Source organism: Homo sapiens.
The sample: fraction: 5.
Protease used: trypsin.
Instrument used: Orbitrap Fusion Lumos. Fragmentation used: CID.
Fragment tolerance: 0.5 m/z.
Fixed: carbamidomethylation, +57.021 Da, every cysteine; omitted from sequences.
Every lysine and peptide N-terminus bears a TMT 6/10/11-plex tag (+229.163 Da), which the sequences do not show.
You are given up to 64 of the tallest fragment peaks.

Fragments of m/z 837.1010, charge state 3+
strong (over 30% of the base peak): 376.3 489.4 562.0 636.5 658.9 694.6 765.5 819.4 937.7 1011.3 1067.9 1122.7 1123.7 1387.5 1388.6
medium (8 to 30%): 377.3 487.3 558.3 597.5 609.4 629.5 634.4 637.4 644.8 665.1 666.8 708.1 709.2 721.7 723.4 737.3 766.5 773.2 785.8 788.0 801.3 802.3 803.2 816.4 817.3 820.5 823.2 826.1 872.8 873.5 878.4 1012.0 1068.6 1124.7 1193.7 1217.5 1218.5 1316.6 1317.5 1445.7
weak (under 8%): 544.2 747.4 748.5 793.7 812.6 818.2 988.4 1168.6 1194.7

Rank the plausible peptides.
YFDM(+15.99)WGGDVAPFIEFLK
Probability: 99%

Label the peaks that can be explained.
376.3 = y1 +K, 489.4 = y2 +L, 636.5 = y3 +F, 765.5 = y4 +E, 878.4 = y5 +I, 1122.7 = y7 +PF, 562.0 = y7²⁺, 1193.7 = y8 +A, 597.5 = y8²⁺, 802.3 = b4, 988.4 = b5 +W, 1217.5 = b8 +GGD, 609.4 = b8²⁺, 1316.6 = b9 +V, 658.9 = b9²⁺, 1387.5 = b10 +A, 694.6 = b10²⁺, 816.4 = b12²⁺ +PF, 872.8 = b13²⁺ +I, 937.7 = b14²⁺ +E, 1011.3 = b15²⁺ +F, 1067.9 = b16²⁺ +L, 747.4 = y4-H2O, 748.5 = y4-NH3, 377.3 = y1 13C, 637.4 = y3 13C, 766.5 = y4 13C, 803.2 = b4 13C, 1123.7 = y7 13C, 1194.7 = y8 13C, 1218.5 = b8 13C, 1317.5 = b9 13C, 1388.6 = b10 13C

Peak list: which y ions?
y1, y2, y3, y4, y5, y7 and y8.